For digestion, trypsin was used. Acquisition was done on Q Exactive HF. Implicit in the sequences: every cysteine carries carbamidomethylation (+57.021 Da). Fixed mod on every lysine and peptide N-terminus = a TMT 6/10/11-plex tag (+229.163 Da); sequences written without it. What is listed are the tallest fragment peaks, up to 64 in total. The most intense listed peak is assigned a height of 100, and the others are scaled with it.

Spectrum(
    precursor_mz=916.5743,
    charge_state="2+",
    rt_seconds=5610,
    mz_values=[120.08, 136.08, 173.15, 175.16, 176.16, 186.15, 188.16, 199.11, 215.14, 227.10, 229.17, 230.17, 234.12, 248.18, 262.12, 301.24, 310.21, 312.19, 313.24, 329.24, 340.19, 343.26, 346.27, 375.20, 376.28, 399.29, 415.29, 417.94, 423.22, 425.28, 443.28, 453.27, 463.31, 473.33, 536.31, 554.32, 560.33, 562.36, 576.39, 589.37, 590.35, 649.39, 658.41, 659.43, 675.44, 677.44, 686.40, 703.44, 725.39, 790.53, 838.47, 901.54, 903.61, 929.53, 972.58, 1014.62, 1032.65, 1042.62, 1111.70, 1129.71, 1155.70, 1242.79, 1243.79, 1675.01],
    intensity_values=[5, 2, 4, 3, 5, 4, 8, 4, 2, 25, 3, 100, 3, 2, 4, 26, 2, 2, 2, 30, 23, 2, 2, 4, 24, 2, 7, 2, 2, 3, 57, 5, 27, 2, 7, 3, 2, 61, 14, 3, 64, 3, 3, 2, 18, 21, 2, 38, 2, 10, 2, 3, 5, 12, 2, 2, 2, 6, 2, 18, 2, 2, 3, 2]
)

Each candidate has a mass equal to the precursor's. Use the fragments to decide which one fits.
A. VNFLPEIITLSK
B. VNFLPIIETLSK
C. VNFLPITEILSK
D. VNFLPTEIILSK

It is A, VNFLPEIITLSK.

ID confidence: very high
Ions assigned:
ion	m/z
imm F	120.08
internal-PE-CO	199.11
internal-IT	215.14
internal-PE	227.10
cleaved tag	230.17
internal-NF-CO	234.12
internal-NF	262.12
a1	301.24
b1	329.24
internal-LPE	340.19
internal-NFL	375.20
y1	376.28
a2	415.29
b2-H2O	425.28
b2	443.28
internal-LPEI	453.27
y2	463.31
internal-PEIIT	554.32
a3	562.36
y3	576.39
b3	590.35
y4-H2O	659.43
a4	675.44
y4	677.44
b4-NH3	686.40
b4	703.44
y5	790.53
a6	901.54
y6	903.61
b6	929.53
a7	1014.62
y7	1032.65
b7	1042.62
y8-H2O	1111.70
y8	1129.71
b8	1155.70
y9	1242.79
y9 isotope	1243.79